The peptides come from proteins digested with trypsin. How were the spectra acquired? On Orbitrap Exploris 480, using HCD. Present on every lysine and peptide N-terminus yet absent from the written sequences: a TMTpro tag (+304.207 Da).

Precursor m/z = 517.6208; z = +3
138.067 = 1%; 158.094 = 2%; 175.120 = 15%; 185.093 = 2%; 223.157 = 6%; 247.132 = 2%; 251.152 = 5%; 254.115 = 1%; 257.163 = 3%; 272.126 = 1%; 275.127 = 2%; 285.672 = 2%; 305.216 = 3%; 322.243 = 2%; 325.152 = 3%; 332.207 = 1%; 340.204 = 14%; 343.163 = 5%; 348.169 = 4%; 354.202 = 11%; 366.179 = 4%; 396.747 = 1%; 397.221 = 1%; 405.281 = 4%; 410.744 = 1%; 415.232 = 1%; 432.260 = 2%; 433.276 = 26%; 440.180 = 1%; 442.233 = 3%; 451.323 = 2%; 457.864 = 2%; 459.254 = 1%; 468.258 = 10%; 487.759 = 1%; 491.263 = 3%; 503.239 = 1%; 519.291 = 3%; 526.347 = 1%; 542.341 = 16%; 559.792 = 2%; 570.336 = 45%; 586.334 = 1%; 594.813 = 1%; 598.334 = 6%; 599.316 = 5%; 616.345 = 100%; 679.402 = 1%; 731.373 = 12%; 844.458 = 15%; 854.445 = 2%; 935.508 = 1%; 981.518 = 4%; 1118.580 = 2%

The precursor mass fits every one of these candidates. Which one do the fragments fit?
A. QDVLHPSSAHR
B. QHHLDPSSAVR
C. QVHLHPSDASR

QHHLDPSSAVR, listed as B. Tally of matched b and y ions: 4 for A, 17 for B and 4 for C.

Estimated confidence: 0.99
Peak labels: 616.345 (y6), 570.336 (b2), 433.276 (b1), 542.341 (a2), 175.120 (y1), 844.458 (y8), 731.373 (y7), 354.202 (b3 2+), 468.258 (b5 2+), 223.157 (int. HL-CO), 598.334 (y6-H2O), 251.152 (int. HL), 343.163 (int. PSSA), 599.316 (y6-NH3), 981.518 (y9), 405.281 (a1), 366.179 (int. HLD), 491.263 (y9 2+), 257.163 (y2-NH3), 519.291 (y5), 442.233 (int. PSSAV), 305.216 (cleaved tag), 158.094 (y1-NH3), 275.127 (int. HH), 559.792 (y10 2+), 285.672 (b2 2+), 247.132 (int. HH-CO), 185.093 (int. PS), 432.260 (y4), 1118.580 (y10), 410.744 (b4 2+), 272.126 (int. PSS), 254.115 (int. PSS-H2O), 935.508 (b5), 594.813 (b8-H2O 2+), 415.232 (y4-NH3), 503.239 (int. HHLD), 459.254 (b5-H2O 2+), 679.402 (a3)